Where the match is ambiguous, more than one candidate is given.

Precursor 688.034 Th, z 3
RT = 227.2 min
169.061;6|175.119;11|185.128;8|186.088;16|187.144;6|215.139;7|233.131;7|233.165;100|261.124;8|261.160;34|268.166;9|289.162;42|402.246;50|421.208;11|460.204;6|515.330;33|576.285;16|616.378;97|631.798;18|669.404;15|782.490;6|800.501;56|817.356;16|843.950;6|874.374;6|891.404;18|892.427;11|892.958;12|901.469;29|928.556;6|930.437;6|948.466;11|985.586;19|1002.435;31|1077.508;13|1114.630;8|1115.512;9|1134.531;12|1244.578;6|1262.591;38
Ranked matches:
1) FLN(+0.98)SKEDLEGQIATLLGGR | firm, 98%
Formula: C90H148N24O31
Cleavages seen: 11 of 18
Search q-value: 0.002
Measured neutral mass: 2061.080 Da
Residues whose order the peaks leave open: F1-L2, S4-L8, I12-A13
Fragment ions: 175.12: y1, 289.16: y3, 402.25: y4, 515.33: y5, 616.38: y6, 800.50: y8, 928.56: y9, 985.59: y10, 1114.63: y11, 843.95: y16²⁺, 901.47: y17²⁺, 261.16: b2, 948.47: b8, 1077.51: b9, 1134.53: b10, 1262.59: b11, 631.80: b11²⁺, 669.40: y7-H2O, 782.49: y8-H2O, 892.96: y17-NH3²⁺, 1244.58: b11-H2O, 233.17: a2, 185.13: internal IA, 186.09: internal GQ, 187.14: internal TL-CO, 215.14: internal TL, 460.20: internal N(+0.98)SKE

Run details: Proteins were cut into peptides with trypsin. How were the spectra acquired? On Q Exactive, using HCD.